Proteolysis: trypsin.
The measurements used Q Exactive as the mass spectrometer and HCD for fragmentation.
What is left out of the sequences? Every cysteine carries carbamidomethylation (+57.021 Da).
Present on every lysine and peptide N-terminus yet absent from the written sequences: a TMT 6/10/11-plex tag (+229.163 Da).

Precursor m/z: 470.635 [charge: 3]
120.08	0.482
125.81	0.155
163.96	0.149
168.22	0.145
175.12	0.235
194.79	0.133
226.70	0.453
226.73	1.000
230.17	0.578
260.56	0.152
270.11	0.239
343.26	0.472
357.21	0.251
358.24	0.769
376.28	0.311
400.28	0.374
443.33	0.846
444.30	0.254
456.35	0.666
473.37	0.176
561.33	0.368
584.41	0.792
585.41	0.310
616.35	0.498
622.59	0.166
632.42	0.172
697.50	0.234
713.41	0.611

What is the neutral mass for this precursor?
From (m/z − 1.00728) × 3 we get 1408.883 Da.

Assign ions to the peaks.
175.12 is y1, 444.30 is y4, 616.35 is y6, 713.41 is y7, 357.21 is y7++, 343.26 is b1, 456.35 is b2, 584.41 is b3, 697.50 is b4, 270.11 is internal PGD, 230.17 is intact tag, 585.41 is b3 iso1

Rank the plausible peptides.
LLQLPGDLVGR
ID confidence: near certain, 99%